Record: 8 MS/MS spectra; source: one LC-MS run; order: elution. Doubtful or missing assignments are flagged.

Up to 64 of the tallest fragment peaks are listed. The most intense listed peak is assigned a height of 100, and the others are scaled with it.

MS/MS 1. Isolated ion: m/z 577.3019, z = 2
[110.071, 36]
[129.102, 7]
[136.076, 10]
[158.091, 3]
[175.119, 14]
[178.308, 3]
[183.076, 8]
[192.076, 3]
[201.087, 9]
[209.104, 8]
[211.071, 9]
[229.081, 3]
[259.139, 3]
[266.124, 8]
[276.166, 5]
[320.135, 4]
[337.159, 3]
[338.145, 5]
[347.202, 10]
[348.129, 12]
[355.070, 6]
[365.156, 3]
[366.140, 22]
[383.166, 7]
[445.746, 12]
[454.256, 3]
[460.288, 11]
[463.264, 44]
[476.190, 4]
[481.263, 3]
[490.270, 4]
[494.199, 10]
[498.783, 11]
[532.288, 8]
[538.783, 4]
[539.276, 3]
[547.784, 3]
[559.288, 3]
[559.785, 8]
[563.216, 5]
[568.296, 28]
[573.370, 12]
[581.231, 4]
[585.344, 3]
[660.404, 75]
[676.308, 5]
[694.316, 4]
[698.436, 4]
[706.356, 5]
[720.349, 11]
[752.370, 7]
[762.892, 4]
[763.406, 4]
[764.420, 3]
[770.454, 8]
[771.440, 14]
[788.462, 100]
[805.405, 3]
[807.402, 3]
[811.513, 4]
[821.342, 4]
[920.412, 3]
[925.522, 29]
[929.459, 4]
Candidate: [+42.0106]-DAHQSLLATR
Match confidence: fairly confident
Not ruled out: none in contention
Matched intensity: 78%
Interpreted peaks: 175.119 y1; 276.166 y2; 347.202 y3; 460.288 y4; 573.370 y5; 660.404 y6; 788.462 y7; 925.522 y8; 463.264 y8(2+); 498.783 y9(2+); 229.081 b2; 366.140 b3; 494.199 b4; 581.231 b5; 694.316 b6; 807.402 b7; 158.091 y1-17; 259.139 y2-17; 770.454 y7-18; 771.440 y7-17; 454.256 y8-18(2+); 490.270 y9-17(2+); 211.071 b2-18; 348.129 b3-18; 476.190 b4-18; 563.216 b5-18; 676.308 b6-18; 201.087 a2; 338.145 a3; 568.296 prec-18(2+); 209.104 int AH; 266.124 int HQ; 337.159 int AHQ; 110.071 imm(H)

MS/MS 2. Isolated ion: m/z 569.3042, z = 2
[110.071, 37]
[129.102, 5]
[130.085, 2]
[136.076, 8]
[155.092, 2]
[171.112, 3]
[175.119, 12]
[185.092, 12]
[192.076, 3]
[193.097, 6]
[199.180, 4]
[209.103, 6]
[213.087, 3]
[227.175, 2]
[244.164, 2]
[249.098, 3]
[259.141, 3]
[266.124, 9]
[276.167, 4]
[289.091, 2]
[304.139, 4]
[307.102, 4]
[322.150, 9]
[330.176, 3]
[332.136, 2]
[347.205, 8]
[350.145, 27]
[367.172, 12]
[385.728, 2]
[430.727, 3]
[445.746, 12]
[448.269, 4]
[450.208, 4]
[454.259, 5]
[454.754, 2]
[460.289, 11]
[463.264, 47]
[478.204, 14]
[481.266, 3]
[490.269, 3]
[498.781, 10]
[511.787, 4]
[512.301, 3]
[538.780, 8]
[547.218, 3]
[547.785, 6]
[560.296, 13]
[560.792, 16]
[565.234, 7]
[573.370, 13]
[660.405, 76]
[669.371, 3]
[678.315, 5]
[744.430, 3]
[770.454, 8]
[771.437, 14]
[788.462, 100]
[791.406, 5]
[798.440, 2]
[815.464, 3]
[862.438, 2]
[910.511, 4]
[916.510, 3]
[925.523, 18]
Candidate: [+26.0157]-DAHQSLLATR
Match confidence: fairly confident
Not ruled out: none in contention
Matched intensity: 82%
Interpreted peaks: 175.119 y1; 276.167 y2; 347.205 y3; 460.289 y4; 573.370 y5; 660.405 y6; 788.462 y7; 925.523 y8; 463.264 y8(2+); 498.781 y9(2+); 213.087 b2; 350.145 b3; 478.204 b4; 565.234 b5; 678.315 b6; 791.406 b7; 862.438 b8; 259.141 y2-17; 330.176 y3-17; 770.454 y7-18; 771.437 y7-17; 385.728 y7-18(2+); 454.259 y8-18(2+); 454.754 y8-17(2+); 490.269 y9-17(2+); 332.136 b3-18; 547.218 b5-18; 185.092 a2; 322.150 a3; 450.208 a4; 560.296 prec-18(2+); 560.792 prec-17(2+); 199.180 int LL-28; 209.103 int AH; 227.175 int LL; 266.124 int HQ; 110.071 imm(H)

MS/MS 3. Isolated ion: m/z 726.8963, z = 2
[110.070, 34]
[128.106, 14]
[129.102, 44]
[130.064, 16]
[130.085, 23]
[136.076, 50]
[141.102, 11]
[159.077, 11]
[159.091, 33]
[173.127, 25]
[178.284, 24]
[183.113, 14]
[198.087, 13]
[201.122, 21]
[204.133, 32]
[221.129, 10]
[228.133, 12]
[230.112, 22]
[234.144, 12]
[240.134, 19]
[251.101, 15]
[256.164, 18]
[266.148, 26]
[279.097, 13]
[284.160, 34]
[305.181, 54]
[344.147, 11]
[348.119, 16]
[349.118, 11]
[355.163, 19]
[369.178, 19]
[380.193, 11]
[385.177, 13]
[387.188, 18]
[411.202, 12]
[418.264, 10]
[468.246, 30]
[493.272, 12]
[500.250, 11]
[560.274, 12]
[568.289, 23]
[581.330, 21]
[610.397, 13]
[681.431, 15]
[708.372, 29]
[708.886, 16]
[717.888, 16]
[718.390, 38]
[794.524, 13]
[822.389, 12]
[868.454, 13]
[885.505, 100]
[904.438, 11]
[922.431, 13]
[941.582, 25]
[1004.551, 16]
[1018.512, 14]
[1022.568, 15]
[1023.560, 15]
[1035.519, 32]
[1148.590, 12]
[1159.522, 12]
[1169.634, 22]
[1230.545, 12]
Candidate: [+42.0106]-QLFHPEQLITGK
Match confidence: leaning
Not ruled out: [+42.0106]-QIFHPEQLITGK (doubtful)
The I/L forms fit the peaks equally well.
Interpreted peaks, taking the likeliest candidate: 204.133 y2; 305.181 y3; 418.264 y4; 885.505 y8; 1022.568 y9; 1169.634 y10; 284.160 b2; 568.289 b4; 922.431 b7; 1035.519 b8; 1148.590 b9; 129.102 y1-18; 130.085 y1-17; 1004.551 y9-18; 266.148 b2-18; 904.438 b7-18; 1018.512 b8-17; 256.164 a2; 717.888 prec-18(2+); 718.390 prec-17(2+); 159.077 int TG; 355.163 int PEQ; 468.246 int PEQL; 581.330 int PEQLI; 110.070 imm(H)

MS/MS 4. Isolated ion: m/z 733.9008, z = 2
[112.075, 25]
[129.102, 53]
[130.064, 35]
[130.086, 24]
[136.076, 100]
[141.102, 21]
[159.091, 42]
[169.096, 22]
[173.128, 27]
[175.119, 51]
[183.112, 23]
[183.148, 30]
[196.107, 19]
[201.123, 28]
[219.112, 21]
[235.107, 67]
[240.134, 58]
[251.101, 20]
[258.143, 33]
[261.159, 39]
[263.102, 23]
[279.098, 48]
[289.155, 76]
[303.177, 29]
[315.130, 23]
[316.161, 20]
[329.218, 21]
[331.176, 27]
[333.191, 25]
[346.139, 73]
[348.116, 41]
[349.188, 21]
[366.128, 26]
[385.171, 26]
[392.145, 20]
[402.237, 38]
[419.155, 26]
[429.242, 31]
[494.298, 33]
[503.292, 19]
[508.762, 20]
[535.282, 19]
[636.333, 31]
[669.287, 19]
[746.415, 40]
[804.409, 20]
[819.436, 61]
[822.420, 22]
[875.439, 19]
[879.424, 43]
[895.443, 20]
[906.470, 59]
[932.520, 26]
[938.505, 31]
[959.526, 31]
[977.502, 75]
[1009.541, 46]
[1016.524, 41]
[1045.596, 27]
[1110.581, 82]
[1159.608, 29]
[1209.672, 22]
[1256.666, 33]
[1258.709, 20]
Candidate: PLPAENVTITAGQR
Match confidence: fairly confident
Not ruled out: none in contention
Matched intensity: 11%
Interpreted peaks: 175.119 y1; 303.177 y2; 746.415 y7; 959.526 y9; 1159.608 y11; 1256.666 y12; 183.148 a2

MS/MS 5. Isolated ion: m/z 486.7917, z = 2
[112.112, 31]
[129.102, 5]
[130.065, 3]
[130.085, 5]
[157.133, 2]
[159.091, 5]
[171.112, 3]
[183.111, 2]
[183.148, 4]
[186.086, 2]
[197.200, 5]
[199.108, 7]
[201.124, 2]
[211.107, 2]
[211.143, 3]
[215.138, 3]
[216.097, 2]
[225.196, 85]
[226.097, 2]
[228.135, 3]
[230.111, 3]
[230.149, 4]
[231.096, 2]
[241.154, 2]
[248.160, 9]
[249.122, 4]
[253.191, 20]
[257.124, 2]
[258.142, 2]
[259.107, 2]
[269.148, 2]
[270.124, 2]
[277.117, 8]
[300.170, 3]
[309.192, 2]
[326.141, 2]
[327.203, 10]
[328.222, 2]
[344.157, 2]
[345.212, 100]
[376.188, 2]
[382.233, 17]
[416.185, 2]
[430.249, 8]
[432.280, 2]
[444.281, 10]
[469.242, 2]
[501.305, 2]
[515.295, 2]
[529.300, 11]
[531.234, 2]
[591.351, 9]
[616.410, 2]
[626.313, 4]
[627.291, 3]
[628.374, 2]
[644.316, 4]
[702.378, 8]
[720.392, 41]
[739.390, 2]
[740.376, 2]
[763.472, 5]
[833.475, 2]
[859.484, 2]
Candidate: [+26.0157]-IIEFVPTK
Match confidence: fairly confident
Not ruled out: none in contention
Matched intensity: 79%
Organism: Mus musculus
Interpreted peaks: 248.160 y2; 345.212 y3; 444.281 y4; 591.351 y5; 720.392 y6; 833.475 y7; 253.191 b2; 382.233 b3; 529.300 b4; 628.374 b5; 129.102 y1-18; 130.085 y1-17; 230.149 y2-18; 327.203 y3-18; 702.378 y6-18; 112.112 a1; 225.196 a2; 501.305 a4; 171.112 int PT-28; 199.108 int PT; 249.122 int EF-28; 259.107 int EF-18; 277.117 int EF; 376.188 int EFV

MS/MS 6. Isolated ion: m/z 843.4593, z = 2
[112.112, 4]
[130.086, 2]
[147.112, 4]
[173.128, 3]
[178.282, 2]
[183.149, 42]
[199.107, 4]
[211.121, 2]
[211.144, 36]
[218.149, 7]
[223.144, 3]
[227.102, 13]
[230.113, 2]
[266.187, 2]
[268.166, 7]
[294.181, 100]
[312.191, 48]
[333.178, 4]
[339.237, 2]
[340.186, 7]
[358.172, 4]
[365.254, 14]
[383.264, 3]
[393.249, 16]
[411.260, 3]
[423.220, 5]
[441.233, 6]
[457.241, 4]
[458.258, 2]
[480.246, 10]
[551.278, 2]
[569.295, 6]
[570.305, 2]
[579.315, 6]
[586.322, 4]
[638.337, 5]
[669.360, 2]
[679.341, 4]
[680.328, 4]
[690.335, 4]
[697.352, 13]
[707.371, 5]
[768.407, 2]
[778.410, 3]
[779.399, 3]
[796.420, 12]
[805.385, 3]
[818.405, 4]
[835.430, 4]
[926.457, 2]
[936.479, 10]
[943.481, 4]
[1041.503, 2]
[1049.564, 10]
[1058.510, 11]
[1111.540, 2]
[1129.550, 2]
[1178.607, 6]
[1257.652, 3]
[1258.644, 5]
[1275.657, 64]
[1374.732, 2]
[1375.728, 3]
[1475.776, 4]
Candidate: [+26.0157]-ALTVPELTQQVFDAK
Match confidence: fairly confident
Not ruled out: none in contention
Matched intensity: 80%
Organism: Mus musculus
Interpreted peaks: 147.112 y1; 218.149 y2; 333.178 y3; 480.246 y4; 579.315 y5; 707.371 y6; 835.430 y7; 936.479 y8; 1049.564 y9; 1178.607 y10; 1275.657 y11; 638.337 y11(2+); 1374.732 y12; 1475.776 y13; 211.144 b2; 312.191 b3; 411.260 b4; 130.086 y1-17; 818.405 y7-17; 1257.652 y11-18; 1258.644 y11-17; 294.181 b3-18; 393.249 b4-18; 183.149 a2; 383.264 a4; 199.107 int PE-28; 227.102 int PE; 230.113 int TQ; 340.186 int PEL; 358.172 int TQQ; 441.233 int PELT; 457.241 int TQQV; 569.295 int PELTQ; 697.352 int PELTQQ; 1375.728 y12 13C

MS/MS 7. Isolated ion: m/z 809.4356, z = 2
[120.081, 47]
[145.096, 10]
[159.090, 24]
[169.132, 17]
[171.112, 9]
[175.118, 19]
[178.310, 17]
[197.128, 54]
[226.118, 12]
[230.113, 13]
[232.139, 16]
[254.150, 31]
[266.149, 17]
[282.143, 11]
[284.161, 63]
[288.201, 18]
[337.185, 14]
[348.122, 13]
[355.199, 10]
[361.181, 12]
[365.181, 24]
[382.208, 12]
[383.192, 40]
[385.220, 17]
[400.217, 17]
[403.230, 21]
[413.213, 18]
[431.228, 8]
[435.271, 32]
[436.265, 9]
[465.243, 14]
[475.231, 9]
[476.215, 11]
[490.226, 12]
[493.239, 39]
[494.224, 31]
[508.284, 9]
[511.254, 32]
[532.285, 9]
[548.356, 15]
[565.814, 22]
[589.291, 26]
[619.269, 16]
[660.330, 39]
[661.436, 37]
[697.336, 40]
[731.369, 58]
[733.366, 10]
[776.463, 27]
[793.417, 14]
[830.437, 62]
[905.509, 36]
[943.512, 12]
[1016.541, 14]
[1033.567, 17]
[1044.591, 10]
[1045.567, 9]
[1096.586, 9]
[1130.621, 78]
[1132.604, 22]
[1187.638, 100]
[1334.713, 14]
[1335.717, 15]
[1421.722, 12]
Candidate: [+26.0157]-IGSFGPQEDLLFLR
Match confidence: fairly confident
Not ruled out: none in contention
Matched intensity: 51%
Organism: Mus musculus
Interpreted peaks: 175.118 y1; 288.201 y2; 435.271 y3; 548.356 y4; 661.436 y5; 776.463 y6; 905.509 y7; 1033.567 y8; 1130.621 y9; 565.814 y9(2+); 1187.638 y10; 1334.713 y11; 197.128 b2; 284.161 b3; 431.228 b4; 1016.541 y8-17; 508.284 y8-18(2+); 731.369 y13-17(2+); 266.149 b3-18; 413.213 b4-18; 169.132 a2; 403.230 a4; 226.118 int PQ; 120.081 imm(F); 1335.717 y11 13C

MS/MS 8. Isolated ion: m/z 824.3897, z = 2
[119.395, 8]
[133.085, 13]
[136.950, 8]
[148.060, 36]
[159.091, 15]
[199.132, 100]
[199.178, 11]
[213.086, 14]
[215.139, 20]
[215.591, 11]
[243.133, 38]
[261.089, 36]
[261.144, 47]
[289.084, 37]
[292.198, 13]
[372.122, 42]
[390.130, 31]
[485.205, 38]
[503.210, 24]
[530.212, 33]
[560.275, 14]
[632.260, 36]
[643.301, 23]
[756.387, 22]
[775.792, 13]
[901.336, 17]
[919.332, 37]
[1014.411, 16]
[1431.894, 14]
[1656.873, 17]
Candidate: [+26.0157]-DM[+15.9949]TLEGDDLILEIE
Match confidence: fairly confident
Not ruled out: none in contention
Matched intensity: 56%
Interpreted peaks: 148.060 y1; 261.144 y2; 289.084 b2; 390.130 b3; 503.210 b4; 632.260 b5; 919.332 b8; 243.133 y2-18; 372.122 b3-18; 485.205 b4-18; 1014.411 b9-18; 261.089 a2; 215.139 int TL

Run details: The sample was sourced from Mus musculus. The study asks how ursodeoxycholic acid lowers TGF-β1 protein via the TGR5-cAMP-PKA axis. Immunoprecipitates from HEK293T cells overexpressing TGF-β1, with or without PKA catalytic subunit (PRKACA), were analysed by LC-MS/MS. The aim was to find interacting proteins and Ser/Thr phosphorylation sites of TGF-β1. Experimental condition: strain: HEK293T; material: immunoprecipitate from cells. Cleavage enzyme: trypsin. These are HCD spectra acquired on Orbitrap Fusion Lumos.